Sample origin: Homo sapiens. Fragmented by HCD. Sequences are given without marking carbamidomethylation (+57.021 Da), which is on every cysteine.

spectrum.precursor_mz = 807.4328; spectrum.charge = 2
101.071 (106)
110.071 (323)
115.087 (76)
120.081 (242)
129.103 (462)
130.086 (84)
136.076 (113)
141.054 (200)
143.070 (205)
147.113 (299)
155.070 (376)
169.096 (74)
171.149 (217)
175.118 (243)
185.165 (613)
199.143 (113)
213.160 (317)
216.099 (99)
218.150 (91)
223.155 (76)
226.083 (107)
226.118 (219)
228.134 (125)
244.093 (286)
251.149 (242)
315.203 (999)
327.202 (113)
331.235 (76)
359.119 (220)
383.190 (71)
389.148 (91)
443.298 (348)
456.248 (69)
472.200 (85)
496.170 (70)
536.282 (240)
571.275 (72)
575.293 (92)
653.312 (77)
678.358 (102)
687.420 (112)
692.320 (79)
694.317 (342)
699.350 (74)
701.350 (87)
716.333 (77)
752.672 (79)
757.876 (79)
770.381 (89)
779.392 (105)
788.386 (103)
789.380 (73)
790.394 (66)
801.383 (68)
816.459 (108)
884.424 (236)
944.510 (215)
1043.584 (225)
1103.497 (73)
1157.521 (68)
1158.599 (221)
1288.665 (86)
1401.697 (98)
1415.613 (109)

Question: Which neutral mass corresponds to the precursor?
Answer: Take the m/z, subtract 1.00728, multiply what remains by 2, and you get 1612.851 Da.

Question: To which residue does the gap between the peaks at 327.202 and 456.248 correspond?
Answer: gap=129.046; residue=glutamate (E); residue mass=129.043

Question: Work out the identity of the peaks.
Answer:
y(1)+ +K	147.113
y(2)+ +A	218.150
y(3)+ +P	315.203
y(4)+ +K	443.298
y(6)+ +ML	687.420
y(7)+ +E	816.459
y(8)+ +Q	944.510
y(9)+ +V	1043.584
y(10)+ +D	1158.599
y(12)+ +NE	1401.697
y(12)++	701.350
b(2)+ +VL	213.160
b(3)+ +N	327.202
b(4)+ +E	456.248
b(5)+ +D	571.275
y(1)-H2O+	129.103
y(1)-NH3+	130.086
b(6)-NH3+	653.312
a(2)+	185.165
int NED	359.119
int QEM	389.148
int LNED	472.200
imm Q	101.071

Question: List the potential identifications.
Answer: VLNEDVQEMLKPAK (99%)

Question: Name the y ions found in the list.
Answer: y1, y2, y3, y4, y6, y7, y8, y9, y10 and y12.